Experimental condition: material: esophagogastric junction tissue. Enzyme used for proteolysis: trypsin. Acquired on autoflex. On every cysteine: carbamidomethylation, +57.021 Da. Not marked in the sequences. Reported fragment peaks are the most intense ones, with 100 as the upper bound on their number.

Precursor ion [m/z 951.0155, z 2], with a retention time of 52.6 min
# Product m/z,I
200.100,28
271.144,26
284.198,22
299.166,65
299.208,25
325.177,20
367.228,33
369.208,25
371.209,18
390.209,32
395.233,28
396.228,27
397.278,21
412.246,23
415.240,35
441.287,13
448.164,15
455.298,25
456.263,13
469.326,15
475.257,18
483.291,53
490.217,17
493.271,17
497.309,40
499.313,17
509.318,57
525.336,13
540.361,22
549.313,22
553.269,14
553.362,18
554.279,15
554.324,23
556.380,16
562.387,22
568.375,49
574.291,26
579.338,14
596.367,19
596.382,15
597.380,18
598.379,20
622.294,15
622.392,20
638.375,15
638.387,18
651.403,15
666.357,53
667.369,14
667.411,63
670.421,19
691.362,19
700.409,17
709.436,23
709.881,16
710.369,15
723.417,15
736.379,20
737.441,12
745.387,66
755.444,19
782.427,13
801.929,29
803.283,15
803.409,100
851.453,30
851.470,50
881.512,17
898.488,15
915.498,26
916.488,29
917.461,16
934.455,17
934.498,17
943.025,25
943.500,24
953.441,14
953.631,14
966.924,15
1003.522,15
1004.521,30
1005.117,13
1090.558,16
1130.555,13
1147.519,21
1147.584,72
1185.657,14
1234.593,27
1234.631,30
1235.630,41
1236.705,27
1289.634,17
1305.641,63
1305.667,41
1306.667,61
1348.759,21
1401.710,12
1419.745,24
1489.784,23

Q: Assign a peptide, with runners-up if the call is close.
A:
- AQVLALASGSSIHLYNTR: 99%

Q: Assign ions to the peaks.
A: 390.209 (y3 +NTR); 553.269 (y4 +Y); 666.357 (y5 +L); 803.409 (y6 +H); 916.488 (y7 +I); 1003.522 (y8 +S); 1090.558 (y9 +S); 1147.584 (y10 +G); 574.291 (y10^2); 1234.631 (y11 +S); 1305.667 (y12 +A); 709.881 (y13^2 +L); 1489.784 (y14 +A); 745.387 (y14^2); 801.929 (y15^2 +L); 851.470 (y16^2 +V); 915.498 (y17^2 +Q); 200.100 (b2 +AQ); 299.166 (b3 +V); 483.291 (b5 +LA); 596.382 (b6 +L); 667.411 (b7 +A); 898.488 (b10 +SGS); 1348.759 (b14); 1130.555 (y10-17); 1401.710 (y13-17); 736.379 (y14-18^2); 395.233 (b4-17); 455.298 (a5); 284.198 (VLA internal); 397.278 (VLAL internal); 1235.630 (y11 iso1); 1306.667 (y12 iso1)

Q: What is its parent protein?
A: Transducin beta-like protein 2 (TBL2, Q9Y4P3), residues 343 to 360.